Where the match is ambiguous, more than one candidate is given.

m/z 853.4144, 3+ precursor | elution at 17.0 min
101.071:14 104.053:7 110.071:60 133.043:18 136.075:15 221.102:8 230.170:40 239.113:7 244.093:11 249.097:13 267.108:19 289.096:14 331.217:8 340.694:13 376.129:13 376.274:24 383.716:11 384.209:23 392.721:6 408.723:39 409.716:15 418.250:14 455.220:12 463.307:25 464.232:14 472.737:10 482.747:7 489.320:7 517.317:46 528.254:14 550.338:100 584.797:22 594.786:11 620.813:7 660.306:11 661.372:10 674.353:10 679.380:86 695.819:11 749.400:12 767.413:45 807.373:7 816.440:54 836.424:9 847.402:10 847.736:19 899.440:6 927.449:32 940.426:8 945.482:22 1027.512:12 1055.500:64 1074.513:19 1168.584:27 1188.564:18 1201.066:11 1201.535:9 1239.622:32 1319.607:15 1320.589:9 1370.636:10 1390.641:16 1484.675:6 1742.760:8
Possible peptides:
1) (tmt)-TSVYSC(cam)QLAMNEEHESSK(tmt) (0.99)
Calculated monoisotopic mass: 2557.2194 Da | Precursor mass error: +0.8 ppm | Cleavages seen: 16 of 17 | Source protein: Phosphoinositide 3-kinase adapter protein 1 (PIK3AP1, Q9DDT2) | Location: 160-177 | Taxon: Gallus gallus
Peak assignments:
101.071:14(Q immonium) 104.053:7(M immonium) 110.071:60(H immonium) 133.043:18(C(cam) immonium) 136.075:15(Y immonium) 221.102:8(unknown) 230.170:40(cleaved tag) 239.113:7(internal EH-28) 244.093:11(internal NE) 249.097:13(internal EH-18) 267.108:19(internal EH) 289.096:14(internal C(cam)Q) 331.217:8(b1) 340.694:13(unknown) 376.129:13(internal SC(cam)Q) 376.274:24(y1) 383.716:11(unknown) 384.209:23(unknown) 392.721:6(unknown) 408.723:39(y5^2+) 409.716:15(unknown) 418.250:14(b2) 455.220:12(unknown) 463.307:25(y2) 464.232:14(unknown) 472.737:10(unknown) 482.747:7(unknown) 489.320:7(a3) 517.317:46(b3) 528.254:14(unknown) 550.338:100(y3) 584.797:22(unknown) 594.786:11(y8^2+) 620.813:7(unknown) 660.306:11(y9^2+) 661.372:10(y4-18) 674.353:10(unknown) 679.380:86(y4) 695.819:11(y10^2+) 749.400:12(b5-18) 767.413:45(b5) 807.373:7(unknown) 816.440:54(y5) 836.424:9(unknown) 847.402:10(precursor-18^3+) 847.736:19(precursor-17^3+) 899.440:6(unknown) 927.449:32(b6) 940.426:8(b14^2+) 945.482:22(y6) 1027.512:12(unknown) 1055.500:64(b7) 1074.513:19(y7) 1168.584:27(b8) 1188.564:18(y8) 1201.066:11(unknown) 1201.535:9(unknown) 1239.622:32(b9) 1319.607:15(y9) 1320.589:9(unknown) 1370.636:10(unknown) 1390.641:16(y10) 1484.675:6(unknown) 1742.760:8(unknown)

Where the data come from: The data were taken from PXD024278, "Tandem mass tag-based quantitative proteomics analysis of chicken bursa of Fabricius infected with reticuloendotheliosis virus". Species: Gallus gallus. The sample: strain: specific-pathogen-free chicken; material: bursa of Fabricius; fraction: 5. Peptides were generated by digestion with trypsin. Spectra from Q Exactive Plus, fragmentation method HCD.